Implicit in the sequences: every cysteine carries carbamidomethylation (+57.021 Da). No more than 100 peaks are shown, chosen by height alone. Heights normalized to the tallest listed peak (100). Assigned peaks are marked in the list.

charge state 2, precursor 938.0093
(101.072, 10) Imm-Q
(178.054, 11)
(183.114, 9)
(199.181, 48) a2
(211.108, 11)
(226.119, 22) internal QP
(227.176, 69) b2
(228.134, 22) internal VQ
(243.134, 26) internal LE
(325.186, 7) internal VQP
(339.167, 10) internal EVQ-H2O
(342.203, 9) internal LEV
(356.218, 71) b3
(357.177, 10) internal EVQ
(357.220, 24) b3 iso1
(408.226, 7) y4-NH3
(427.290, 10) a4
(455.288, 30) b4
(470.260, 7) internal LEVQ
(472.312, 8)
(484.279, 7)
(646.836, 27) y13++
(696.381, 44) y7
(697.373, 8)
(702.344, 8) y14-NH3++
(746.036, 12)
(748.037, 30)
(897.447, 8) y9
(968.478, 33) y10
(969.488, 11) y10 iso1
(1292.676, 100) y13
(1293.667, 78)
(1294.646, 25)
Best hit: LLEVQPQVANSPSSAAQK(+8), probability 90%
Modified residues: a heavy SILAC label on K18; Theoretical neutral mass: 1873.9989 Da; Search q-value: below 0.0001; Protein: EH domain-binding protein 1 (EHBP1, Q8NDI1); Position in protein: 954-971; Precursor neutral mass: 1874.004 Da; Order not shown by the fragments: P6-V8, N10-S11, P12-K18

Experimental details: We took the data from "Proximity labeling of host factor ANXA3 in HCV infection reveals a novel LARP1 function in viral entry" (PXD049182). The study looks for host proteins near annexin A3 (ANXA3) in hepatitis C virus-infected hepatoma cells, using BioID2 proximity labeling with SILAC quantification. ANXA3-BioID2 or BioID2-only cells, HCV-infected or uninfected, were biotin-labeled. Recorded for this sample: organism: Homo sapiens; hepatitis C virus; strain: Huh7.5; material: cell lysate streptavidin pull-down; extract: biotinylated proteins, streptavidin enrichment, in-gel trypsin digest. enzyme=trypsin. The fragmentation method was HCD, and the measurements were made on Q Exactive.